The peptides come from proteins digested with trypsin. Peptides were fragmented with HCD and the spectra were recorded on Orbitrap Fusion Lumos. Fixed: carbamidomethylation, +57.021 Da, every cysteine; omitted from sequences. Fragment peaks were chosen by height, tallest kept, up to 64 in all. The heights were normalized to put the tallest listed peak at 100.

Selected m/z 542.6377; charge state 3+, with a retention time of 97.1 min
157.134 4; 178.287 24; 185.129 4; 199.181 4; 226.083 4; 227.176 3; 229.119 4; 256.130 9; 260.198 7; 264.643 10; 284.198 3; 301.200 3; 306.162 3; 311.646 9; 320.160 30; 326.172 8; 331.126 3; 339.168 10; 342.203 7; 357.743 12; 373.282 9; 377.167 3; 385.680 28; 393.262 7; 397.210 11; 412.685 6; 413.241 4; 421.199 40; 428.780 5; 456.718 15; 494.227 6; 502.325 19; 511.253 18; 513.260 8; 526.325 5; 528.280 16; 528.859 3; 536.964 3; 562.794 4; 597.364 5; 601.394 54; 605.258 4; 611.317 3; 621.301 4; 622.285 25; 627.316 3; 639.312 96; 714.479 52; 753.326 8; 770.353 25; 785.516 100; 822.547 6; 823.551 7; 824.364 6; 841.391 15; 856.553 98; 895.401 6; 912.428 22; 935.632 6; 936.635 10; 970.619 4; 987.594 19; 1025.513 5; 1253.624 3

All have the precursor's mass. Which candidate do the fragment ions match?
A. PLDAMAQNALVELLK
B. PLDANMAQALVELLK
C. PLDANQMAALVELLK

Option C.

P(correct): 0.99
Peak assignments: {"157.134": "internal-AL-28", "185.129": "internal-AL", "199.181": "internal-LL-28", "227.176": "internal-LL", "229.119": "internal-LD", "260.198": "y2", "284.198": "internal-ALV", "301.200": "y5(2+)", "326.172": "b3", "342.203": "internal-LVE", "357.743": "y6(2+)", "373.282": "y3", "393.262": "y7(2+)", "397.210": "b4", "413.241": "internal-ALVE", "428.780": "y8(2+)", "494.227": "b5-17", "502.325": "y4", "511.253": "b5", "536.964": "precursor-17(3+)", "601.394": "y5", "611.317": "a6", "621.301": "b6-18", "622.285": "b6-17", "639.312": "b6", "714.479": "y6", "753.326": "b7-17", "770.353": "b7", "785.516": "y7", "824.364": "b8-17", "841.391": "b8", "856.553": "y8", "895.401": "b9-17", "912.428": "b9", "987.594": "y9", "1025.513": "b10", "1253.624": "b12"}